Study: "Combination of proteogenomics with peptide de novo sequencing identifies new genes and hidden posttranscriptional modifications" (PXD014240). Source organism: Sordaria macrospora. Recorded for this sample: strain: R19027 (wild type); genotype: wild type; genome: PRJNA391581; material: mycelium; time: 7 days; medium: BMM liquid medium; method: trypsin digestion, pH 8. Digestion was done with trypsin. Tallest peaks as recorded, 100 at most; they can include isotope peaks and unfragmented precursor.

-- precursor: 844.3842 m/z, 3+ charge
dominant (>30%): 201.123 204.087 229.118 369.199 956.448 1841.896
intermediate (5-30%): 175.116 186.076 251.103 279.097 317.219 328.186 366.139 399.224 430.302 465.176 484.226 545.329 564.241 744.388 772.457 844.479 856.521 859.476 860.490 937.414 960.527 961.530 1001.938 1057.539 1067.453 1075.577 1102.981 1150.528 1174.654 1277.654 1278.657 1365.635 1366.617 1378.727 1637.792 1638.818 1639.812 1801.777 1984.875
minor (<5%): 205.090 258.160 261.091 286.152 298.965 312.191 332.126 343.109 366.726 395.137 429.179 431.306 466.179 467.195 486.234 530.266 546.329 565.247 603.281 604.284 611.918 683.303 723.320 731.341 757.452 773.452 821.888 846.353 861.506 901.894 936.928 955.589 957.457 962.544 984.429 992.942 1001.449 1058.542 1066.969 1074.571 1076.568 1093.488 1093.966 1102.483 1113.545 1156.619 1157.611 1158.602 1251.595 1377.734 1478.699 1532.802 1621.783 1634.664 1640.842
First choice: DLVAMEAC(cam)YINTGHPDFLN(deam)GHR (confident)
Modifications: carbamidomethylation on C8 and deamidation on N19; Molecular formula: C109H163N31O35S2; Monoisotopic mass: 2530.1369 Da; Share of listed intensity explained: 34%; From protein: Vacuolar protein sorting-associated protein 1 (SMACR_04485, A0A8S8ZX08); Location: 508-529; Neutral mass: 2530.131 Da; Order taken from the database: D1-L2, A7-Y9, G13-H14, P15-D16, F17-L18, G20-H21
Assignments: {"175.116": "y1", "201.123": "a2", "229.118": "b2", "328.186": "b3", "332.126": "int. AME", "369.199": "y3", "395.137": "int. AC(cam)Y", "399.224": "b4", "467.195": "y4-NH3", "484.226": "y4", "530.266": "b5", "731.341": "y13-NH3++", "744.388": "y6", "936.928": "y16++", "956.448": "y8", "957.457": "y8 iso1", "992.942": "y17-NH3++", "1001.449": "y17++", "1066.969": "y18++", "1093.488": "y19-H2O++", "1093.966": "y19-NH3++", "1102.483": "y19++", "1150.528": "y10", "1251.595": "y11", "1365.635": "y12", "1478.699": "y13", "1984.875": "y17-NH3"}